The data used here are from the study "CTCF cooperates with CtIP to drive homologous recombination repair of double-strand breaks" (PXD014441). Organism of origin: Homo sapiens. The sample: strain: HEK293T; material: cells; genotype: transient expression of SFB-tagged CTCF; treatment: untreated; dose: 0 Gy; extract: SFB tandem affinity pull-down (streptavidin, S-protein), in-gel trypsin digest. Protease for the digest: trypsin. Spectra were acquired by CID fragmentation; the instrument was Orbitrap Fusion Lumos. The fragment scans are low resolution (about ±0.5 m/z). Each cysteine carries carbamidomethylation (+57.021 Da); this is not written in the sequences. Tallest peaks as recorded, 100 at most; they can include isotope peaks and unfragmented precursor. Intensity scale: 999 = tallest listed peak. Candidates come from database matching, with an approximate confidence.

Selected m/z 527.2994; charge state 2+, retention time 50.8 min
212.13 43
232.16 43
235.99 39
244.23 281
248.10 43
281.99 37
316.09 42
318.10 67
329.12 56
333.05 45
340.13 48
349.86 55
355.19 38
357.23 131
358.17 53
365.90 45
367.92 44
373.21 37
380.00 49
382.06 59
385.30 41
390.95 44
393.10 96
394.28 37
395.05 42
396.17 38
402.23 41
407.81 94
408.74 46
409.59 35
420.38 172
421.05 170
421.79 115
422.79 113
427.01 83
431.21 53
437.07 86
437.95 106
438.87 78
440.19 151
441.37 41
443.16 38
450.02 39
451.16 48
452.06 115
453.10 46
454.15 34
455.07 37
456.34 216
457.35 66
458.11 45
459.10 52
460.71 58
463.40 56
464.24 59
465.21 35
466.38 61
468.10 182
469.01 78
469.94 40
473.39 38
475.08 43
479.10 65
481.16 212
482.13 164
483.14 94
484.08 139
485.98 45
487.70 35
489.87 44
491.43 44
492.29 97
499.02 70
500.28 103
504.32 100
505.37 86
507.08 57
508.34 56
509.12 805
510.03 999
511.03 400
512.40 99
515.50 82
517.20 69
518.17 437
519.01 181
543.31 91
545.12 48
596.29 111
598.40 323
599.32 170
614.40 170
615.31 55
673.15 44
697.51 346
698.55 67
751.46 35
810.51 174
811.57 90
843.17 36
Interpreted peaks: 598.40 -> y6 | 697.51 -> y7 | 357.23 -> b4 | 456.34 -> b5 | 543.31 -> b6 | 614.40 -> b7 | 596.29 -> b7-H2O | 244.23 -> y2 or b3 | 810.51 -> y8 or b9 | 518.17 -> precursor-H2O++ | 457.35 -> b5 isotope | 599.32 -> y6 isotope | 615.31 -> b7 isotope | 698.55 -> y7 isotope
Likeliest peptide: [+27.9949]-GTGIVSAPVPK 45% or GT[+27.9949]GIVSAPVPK 20%
The fragments leave the site open.